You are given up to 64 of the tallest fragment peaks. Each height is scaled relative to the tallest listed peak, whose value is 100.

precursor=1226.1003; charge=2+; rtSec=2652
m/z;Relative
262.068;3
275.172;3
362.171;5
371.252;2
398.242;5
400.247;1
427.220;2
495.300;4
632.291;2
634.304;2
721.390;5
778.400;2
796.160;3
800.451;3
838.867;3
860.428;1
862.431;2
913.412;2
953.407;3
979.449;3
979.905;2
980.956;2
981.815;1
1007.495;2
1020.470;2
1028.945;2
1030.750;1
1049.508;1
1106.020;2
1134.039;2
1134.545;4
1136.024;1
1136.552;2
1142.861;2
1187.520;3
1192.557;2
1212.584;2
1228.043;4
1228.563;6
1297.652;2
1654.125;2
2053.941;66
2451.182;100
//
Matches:
1. ALGGVPPEGFNYELFLDENNQK, probability 0.90
PTMs: none
Molecular formula: C111H163N27O36
Precursor error: +4.3 ppm
Share of listed intensity explained: 74%
Backbone bonds with an ion: 9 of 21
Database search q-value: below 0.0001
From protein: Lysine--tRNA ligase (lysS, B8GXH3)
Location: 299-320
Organism: Caulobacter vibrioides
Explained peaks:
275.172 y2
632.291 y5
860.428 y7
1007.495 y8
2053.941 y17
1134.039 y20^2
398.242 b5
495.300 b6
721.390 b8
778.400 b9
2451.182 precursor
1134.545 y20^2 M+1

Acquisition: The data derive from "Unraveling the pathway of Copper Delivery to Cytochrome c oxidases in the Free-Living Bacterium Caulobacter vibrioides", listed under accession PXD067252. Species of origin: Caulobacter vibrioides NA1000. Sample details: strain: NA1000; material: whole cells. Proteins were cut into peptides with trypsin. Data were collected on timsTOF Pro.